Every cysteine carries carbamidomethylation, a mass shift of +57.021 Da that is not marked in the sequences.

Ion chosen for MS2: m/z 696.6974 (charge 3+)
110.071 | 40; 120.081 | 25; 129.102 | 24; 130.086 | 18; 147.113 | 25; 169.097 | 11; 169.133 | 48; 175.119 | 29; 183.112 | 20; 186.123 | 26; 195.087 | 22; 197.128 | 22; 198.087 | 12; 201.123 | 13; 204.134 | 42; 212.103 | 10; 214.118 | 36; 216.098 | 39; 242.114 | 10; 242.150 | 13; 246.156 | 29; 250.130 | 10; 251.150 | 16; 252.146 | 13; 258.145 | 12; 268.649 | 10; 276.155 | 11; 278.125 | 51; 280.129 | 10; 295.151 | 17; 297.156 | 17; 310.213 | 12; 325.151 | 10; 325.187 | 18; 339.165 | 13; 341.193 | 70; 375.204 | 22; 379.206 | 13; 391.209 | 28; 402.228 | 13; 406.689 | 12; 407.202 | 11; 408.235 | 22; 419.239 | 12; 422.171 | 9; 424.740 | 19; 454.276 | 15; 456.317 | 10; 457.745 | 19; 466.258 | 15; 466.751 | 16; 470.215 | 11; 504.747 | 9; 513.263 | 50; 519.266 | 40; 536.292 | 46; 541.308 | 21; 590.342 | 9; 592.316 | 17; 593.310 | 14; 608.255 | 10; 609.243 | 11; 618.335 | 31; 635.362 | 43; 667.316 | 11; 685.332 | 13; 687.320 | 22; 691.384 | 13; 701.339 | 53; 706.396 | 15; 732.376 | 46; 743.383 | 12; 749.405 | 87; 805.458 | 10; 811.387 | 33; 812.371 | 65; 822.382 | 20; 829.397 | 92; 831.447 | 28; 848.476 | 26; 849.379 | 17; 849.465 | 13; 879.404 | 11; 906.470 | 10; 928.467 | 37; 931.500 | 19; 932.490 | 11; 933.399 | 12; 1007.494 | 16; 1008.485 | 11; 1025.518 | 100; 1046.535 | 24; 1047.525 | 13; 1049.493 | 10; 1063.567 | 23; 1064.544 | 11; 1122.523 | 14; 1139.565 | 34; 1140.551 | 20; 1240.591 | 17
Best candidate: R[Deamidated]HLQVNVTNPVQCSLHGK (confidence 90%); or RHLQ[Deamidated]VNVTNPVQCSLHGK (confidence 5%)
Calculated mass: 2087.0694 Da | Error: +0.4 ppm | Explained intensity: 72% | Cleavages seen: 16 of 17 | Species: Homo sapiens | Stretches of unproven order: R1-H2
Annotation for the first candidate:
* 147.11 = y1
* 204.13 = y2
* 341.19 = y3
* 454.28 = y4
* 541.31 = y5
* 701.34 = y6
* 829.40 = y7
* 928.47 = y8
* 1025.52 = y9
* 513.26 = y9^2
* 1139.57 = y10
* 295.15 = b2
* 408.24 = b3
* 536.29 = b4
* 268.65 = b4^2
* 635.36 = b5
* 749.41 = b6
* 375.20 = b6^2
* 848.48 = b7
* 424.74 = b7^2
* 1063.57 = b9
* 129.10 = y1-H2O
* 130.09 = y1-NH3
* 186.12 = y2-H2O
* 811.39 = y7-H2O
* 812.37 = y7-NH3
* 406.69 = y7-NH3^2
* 1008.49 = y9-NH3
* 504.75 = y9-NH3^2
* 278.13 = b2-NH3
* 391.21 = b3-NH3
* 519.27 = b4-NH3
* 618.34 = b5-NH3
* 732.38 = b6-NH3
* 831.45 = b7-NH3
* 932.49 = b8-NH3
* 466.26 = b8-H2O^2
* 466.75 = b8-NH3^2
* 1046.54 = b9-NH3
* 169.13 = internal PV-CO
* 183.11 = internal VT-H2O
* 195.09 = internal HG
* 197.13 = internal PV
* 198.09 = internal TN-H2O
* 201.12 = internal VT
* 212.10 = internal NP
* 214.12 = internal VN
* 216.10 = internal TN
* 242.15 = internal LQ
* 251.15 = internal HL
* 325.19 = internal PVQ
* 379.21 = internal HLQ
* 685.33 = internal PVQCSL
* 110.07 = H immonium

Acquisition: The sample was taken from Homo sapiens. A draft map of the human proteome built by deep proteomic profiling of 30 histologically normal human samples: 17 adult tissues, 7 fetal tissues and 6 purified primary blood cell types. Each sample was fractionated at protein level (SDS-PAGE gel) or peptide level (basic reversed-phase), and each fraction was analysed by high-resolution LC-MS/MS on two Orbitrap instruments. Conditions of this sample: clinical group: histologically normal; time: adult; material: spinal cord; extract: SDS-PAGE gel protein fractionation; method: gel fractionation, LTQ Orbitrap Elite; fraction: 07. Protease used: trypsin. Spectra were acquired by HCD fragmentation.